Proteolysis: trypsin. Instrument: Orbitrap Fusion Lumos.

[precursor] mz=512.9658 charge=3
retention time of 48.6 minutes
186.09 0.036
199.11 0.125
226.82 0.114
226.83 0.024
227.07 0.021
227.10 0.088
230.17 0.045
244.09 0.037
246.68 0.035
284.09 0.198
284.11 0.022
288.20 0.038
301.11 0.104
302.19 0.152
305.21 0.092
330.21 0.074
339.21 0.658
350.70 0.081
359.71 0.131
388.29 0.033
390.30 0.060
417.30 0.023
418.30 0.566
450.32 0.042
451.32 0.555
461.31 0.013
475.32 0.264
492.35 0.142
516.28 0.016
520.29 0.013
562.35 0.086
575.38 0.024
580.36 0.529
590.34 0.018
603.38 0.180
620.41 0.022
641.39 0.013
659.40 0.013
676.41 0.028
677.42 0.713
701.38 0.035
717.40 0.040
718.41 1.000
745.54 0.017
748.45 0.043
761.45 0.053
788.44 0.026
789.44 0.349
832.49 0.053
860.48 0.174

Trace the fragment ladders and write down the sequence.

Neutral precursor mass: 1535.876 Da, from m/z 512.9658 at charge 3+.

y fragments, read from the C-terminus, starting with one water and one proton (19.018):
y1 451.32: +432.30 = K(+304.21)
y2 580.36: +129.04 = E
y3 677.42: +97.06 = P
y4 748.45: +71.03 = A
Last y ion to whole peptide (MH+): 788.43 = a stretch that the mass alone does not identify

b ions in order from the N-terminus, measured from a proton (1.007):
b1 418.30: +417.29 = L/I with the terminal +304.21
b2 475.32: +57.02 = G
b3 603.38: +128.06 = Q
b4 718.41: +115.03 = D
b5 789.44: +71.03 = A
b6 860.48: +71.04 = A
Step from the last b ion to MH+ less water: 658.39 = a stretch that the mass alone does not identify

Peptide: [TMTpro]-LGQDAAPEK[TMTpro] | calculated mass: 1535.880 Da. Caveat: nothing in these steps tells L from I.

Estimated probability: 0.99
Matched peaks: 186.09 internal-GQ, 199.11 internal-PE-28, 227.10 internal-PE, 244.09 internal-QD, 301.11 internal-GQD, 305.21 whole tag, 330.21 y3-18^2, 339.21 y3^2, 390.30 a1, 418.30 b1, 451.32 y1, 475.32 b2, 562.35 y2-18, 575.38 a3, 580.36 y2, 603.38 b3, 659.40 y3-18, 677.42 y3, 701.38 b4-17, 718.41 b4, 748.45 y4, 761.45 a5, 789.44 b5, 832.49 a6, 860.48 b6